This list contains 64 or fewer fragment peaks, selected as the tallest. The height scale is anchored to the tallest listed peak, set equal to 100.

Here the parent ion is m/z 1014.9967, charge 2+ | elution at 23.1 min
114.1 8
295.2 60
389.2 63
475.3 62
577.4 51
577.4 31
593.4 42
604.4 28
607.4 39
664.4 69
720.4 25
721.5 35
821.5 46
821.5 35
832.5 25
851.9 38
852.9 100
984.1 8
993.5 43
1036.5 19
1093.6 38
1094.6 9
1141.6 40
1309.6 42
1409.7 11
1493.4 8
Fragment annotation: 577.4 -> y5; 664.4 -> y6 +S; 832.5 -> y8 +PA; 1036.5 -> y10 +M[+15.9949]G; 1093.6 -> y11 +G; 1309.6 -> y13 +TD; 851.9 -> y16^2 +FFV; 720.4 -> b6; 821.5 -> b7 +T; 993.5 -> b9 +DG; 604.4 -> b5-NH3; 593.4 -> a5; 1094.6 -> y11 M+1
Hits:
#1 NVIFFVTDGM[+15.9949]GPASLSMAR 0.85
Modified residues: oxidation on M10
Formula: C89H141N23O27S2
Monoisotopic mass: 2027.9809 Da
Cleavages seen: 8 of 18
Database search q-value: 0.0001
Measured neutral mass: 2027.979 Da
Residues whose order the peaks leave open: N1-I3, F4-V6, M10-G11, P12-A13, L15-R19

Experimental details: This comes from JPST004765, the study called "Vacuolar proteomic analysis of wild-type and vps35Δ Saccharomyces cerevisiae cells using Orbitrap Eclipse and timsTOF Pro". Sample species: Saccharomyces cerevisiae. Conditions of this sample: strain: BY4741; material: isolated vacuoles; genotype: vps35 deletion; time: stationary phase. Proteolysis: trypsin. Fragments were measured at unit resolution, so match them within 0.5 m/z.